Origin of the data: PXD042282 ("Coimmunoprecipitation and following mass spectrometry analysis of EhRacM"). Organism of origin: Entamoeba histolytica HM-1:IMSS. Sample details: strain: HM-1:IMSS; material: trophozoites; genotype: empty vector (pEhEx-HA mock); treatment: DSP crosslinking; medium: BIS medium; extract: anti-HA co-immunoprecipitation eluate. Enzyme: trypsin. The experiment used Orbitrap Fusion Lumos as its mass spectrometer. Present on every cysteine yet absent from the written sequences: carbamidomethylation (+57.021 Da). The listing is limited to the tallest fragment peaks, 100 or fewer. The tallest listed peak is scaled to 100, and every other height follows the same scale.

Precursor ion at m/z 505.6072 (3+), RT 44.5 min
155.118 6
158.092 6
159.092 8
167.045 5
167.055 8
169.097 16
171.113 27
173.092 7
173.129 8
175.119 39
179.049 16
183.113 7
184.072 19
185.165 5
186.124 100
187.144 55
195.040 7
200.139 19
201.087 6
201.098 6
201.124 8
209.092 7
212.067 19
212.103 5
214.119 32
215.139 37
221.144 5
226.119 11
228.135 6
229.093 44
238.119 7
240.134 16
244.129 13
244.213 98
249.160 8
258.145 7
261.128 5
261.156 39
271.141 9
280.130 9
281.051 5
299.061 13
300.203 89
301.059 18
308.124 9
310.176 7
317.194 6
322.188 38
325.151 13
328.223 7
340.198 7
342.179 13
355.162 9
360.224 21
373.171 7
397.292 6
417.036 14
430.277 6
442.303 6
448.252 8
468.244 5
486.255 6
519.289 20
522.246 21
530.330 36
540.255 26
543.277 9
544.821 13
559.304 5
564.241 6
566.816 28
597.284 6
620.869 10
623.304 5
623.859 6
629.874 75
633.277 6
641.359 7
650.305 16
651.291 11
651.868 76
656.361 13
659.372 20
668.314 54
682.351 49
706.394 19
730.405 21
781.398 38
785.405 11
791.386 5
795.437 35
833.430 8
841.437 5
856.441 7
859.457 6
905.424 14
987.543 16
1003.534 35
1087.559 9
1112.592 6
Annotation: 261.16 = y2 +NK | 360.22 = y3 +V | 530.33 = y5 +GL | 659.37 = y6 +E | 730.41 = y7 +A | 859.46 = y8 +E | 1087.56 = y10 +DL | 171.11 = b2 +AV | 543.28 = b5 +EKD | 656.36 = b6 +L | 785.41 = b7 +E | 856.44 = b8 +A | 244.13 = y2-NH3 | 641.36 = y6-H2O | 841.44 = y8-H2O
Peptide call: AVEKDLEAEGLVNK (0.90)
Modified residues: none; Intensity explained: 13%; Measured neutral mass: 1513.800 Da; Order taken from the database: A1-V2, E3-K4, G10-L11, N13-K14